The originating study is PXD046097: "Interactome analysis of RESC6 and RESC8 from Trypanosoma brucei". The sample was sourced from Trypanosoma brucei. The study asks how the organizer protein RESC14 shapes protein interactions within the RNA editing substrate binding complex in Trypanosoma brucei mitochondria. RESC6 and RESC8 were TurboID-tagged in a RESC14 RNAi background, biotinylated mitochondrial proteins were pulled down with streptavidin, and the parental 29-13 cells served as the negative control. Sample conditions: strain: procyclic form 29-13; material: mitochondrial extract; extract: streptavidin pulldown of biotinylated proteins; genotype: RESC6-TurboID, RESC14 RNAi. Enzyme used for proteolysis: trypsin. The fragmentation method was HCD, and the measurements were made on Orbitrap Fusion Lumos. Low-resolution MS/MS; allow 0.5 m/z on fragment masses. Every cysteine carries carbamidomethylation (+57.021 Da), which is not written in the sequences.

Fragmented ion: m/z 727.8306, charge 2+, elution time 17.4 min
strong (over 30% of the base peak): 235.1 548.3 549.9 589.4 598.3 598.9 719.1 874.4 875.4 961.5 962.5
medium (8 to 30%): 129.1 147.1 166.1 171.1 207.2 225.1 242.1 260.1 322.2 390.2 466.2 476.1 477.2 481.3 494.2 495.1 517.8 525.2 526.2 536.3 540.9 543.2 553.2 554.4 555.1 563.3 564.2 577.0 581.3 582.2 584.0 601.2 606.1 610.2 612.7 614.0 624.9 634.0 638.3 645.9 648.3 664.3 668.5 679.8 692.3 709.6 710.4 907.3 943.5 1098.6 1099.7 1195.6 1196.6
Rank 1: TSAPHSPNDASGGEK, high
PTMs: none
Elemental formula: C58H91N19O25
Monoisotopic mass: 1453.6433 Da
Mass error: +2.3 ppm
Stretches of unproven order: T1-S2, P7-D9, G12-E14
Identified fragments: 129.1 (y1-H2O), 147.1 (y1), 171.1 (b2-H2O), 242.1 (b3-H2O), 260.1 (b3), 390.2 (y4), 466.2 (a5), 477.2 (y5), 494.2 (b5), 495.1 (b5 M+1), 548.3 (y6), 549.9 (y11²⁺), 563.3 (b6-H2O), 581.3 (b6), 582.2 (b6 M+1), 589.4 (y12-H2O²⁺), 598.3 (y12²⁺), 634.0 (y13²⁺), 719.1 (p-H2O²⁺), 874.4 (y9), 875.4 (y9 M+1), 907.3 (b9), 943.5 (y10-H2O), 961.5 (y10), 962.5 (y10 M+1), 1098.6 (y11), 1099.7 (y11 M+1), 1195.6 (y12), 1196.6 (y12 M+1)